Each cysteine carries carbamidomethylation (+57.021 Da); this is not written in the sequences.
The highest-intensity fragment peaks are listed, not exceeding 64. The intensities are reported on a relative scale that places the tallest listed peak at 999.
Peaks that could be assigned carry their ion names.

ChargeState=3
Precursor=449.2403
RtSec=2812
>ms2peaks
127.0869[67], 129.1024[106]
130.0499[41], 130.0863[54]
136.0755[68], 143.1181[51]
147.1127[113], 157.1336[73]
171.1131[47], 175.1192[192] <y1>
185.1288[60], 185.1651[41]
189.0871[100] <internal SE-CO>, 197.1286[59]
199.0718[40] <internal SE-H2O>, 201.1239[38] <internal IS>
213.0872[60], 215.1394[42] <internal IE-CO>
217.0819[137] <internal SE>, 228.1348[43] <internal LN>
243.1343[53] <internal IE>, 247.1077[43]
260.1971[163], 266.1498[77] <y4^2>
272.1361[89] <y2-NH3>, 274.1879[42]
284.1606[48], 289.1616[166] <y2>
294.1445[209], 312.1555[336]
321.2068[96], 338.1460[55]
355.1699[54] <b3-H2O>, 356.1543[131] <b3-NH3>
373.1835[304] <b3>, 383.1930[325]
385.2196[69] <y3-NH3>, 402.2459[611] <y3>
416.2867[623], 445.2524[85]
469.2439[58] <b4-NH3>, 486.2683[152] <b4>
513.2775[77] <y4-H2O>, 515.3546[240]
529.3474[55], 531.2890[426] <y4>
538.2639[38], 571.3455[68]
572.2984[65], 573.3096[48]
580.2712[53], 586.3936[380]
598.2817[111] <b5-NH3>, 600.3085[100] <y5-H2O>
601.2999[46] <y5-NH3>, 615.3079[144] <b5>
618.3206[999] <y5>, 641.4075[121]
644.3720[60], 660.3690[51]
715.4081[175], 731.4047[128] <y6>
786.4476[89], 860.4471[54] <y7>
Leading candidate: NSK(carb)IEISELNR (low); or (carb)-NSKIEISELNR (very low)
The fragments leave the site open.

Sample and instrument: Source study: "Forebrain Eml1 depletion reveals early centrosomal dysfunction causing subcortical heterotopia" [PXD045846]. The sample comes from Mus musculus. Conditions of this sample: strain: Neuro2A; material: cells; genotype: BioID-EML1 wild type; treatment: biotin; dose: 0.05 mM; extract: streptavidin pull-down of biotinylated proteins. Digestion was done with trypsin. Spectra were acquired by HCD fragmentation; the instrument was Q Exactive.